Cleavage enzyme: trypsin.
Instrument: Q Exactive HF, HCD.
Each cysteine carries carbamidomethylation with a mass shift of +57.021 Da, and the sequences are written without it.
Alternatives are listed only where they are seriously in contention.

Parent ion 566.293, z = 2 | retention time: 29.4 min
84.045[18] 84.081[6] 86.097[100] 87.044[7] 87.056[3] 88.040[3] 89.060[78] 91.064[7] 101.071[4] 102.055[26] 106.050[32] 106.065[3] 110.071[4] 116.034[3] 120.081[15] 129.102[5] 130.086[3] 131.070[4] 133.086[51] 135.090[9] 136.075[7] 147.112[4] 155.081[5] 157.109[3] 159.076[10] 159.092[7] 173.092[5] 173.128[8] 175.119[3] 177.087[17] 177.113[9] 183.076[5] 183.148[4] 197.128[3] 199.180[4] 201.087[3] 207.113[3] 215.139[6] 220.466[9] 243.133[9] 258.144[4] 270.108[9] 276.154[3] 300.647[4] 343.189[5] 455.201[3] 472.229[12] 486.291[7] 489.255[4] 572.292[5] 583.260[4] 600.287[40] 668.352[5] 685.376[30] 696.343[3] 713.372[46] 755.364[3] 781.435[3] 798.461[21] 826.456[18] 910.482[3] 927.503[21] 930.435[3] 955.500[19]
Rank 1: RWEQLLEAS
ID confidence: near certain
Modifications: none
Calculated monoisotopic mass: 1130.5720 Da
Matched intensity: 61%
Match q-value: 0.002
Observed mass: 1130.571 Da
Specificity: one end was not made by the enzyme
Residues whose order the peaks leave open: R1-W2
Peaks accounted for:
* 86.097 = L/I immonium
* 713.372 = b5
* 600.287 = b4
* 106.050 = y1
* 685.376 = a5
* 102.055 = E immonium
* 927.503 = a7
* 798.461 = a6
* 955.500 = b7
* 826.456 = b6
* 84.045 = E-H2O immonium
* 177.087 = y2
* 472.229 = b3
* 159.076 = y2-H2O
* 243.133 = internal LE
* 159.092 = W immonium
* 215.139 = internal LE-CO
* 183.076 = internal EA-H2O
* 572.292 = a4
* 343.189 = b2
* 173.092 = internal EA-CO
* 300.647 = b4++
* 101.071 = Q immonium
* 583.260 = b4-NH3
* 696.343 = b5-NH3
* 455.201 = b3-NH3
* 88.040 = y1-H2O
* 201.087 = internal EA